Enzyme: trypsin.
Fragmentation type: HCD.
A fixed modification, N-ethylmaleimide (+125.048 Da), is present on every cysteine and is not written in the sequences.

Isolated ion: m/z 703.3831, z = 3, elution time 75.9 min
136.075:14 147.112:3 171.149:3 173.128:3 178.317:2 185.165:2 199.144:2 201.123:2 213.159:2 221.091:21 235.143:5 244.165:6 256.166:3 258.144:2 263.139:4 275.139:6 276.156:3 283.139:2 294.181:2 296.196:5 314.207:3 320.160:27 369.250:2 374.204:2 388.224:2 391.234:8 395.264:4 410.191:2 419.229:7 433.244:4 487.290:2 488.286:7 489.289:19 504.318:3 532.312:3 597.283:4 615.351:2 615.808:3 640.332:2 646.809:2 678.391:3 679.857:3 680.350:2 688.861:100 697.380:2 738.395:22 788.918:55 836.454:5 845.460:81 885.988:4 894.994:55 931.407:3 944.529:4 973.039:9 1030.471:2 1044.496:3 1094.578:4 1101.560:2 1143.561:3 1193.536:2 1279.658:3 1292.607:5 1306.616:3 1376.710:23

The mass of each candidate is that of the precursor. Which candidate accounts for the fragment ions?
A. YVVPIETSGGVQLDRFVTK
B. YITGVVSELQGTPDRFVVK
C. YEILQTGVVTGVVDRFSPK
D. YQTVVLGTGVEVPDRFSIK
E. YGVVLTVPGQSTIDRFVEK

E
Matching the b and y ions to the spectrum gives 3 for A, 4 for B, 3 for C, 2 for D and 18 for E.

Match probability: 99%
Fragment ions: 688.861 y12++, 845.460 y15++, 788.918 y14++, 894.994 y16++, 320.160 b3, 1376.710 y12, 738.395 y13++, 221.091 b2, 136.075 imm. Y, 973.039 y18++, 391.234 a4, 419.229 b4, 836.454 y15-H2O++, 296.196 internal-VLT-H2O, 1094.578 y9, 885.988 y16-H2O++, 944.529 y17++, 504.318 a5, 276.156 y2, 256.166 internal-GVV, 532.312 b5, 171.149 internal-VV-CO, 678.391 y5, 314.207 internal-VLT, 679.857 y12-H2O++, 173.128 internal-TV-CO, 1279.658 y11, 147.112 y1, 369.250 internal-GVVL, 185.165 internal-VL-CO, 213.159 internal-VL, 615.351 b6-H2O, 640.332 y11++, 697.380 precursor-H2O+++, 680.350 y12-NH3++, 199.144 internal-VV, 258.144 y2-H2O, 283.139 internal-PGQ, 201.123 internal-TV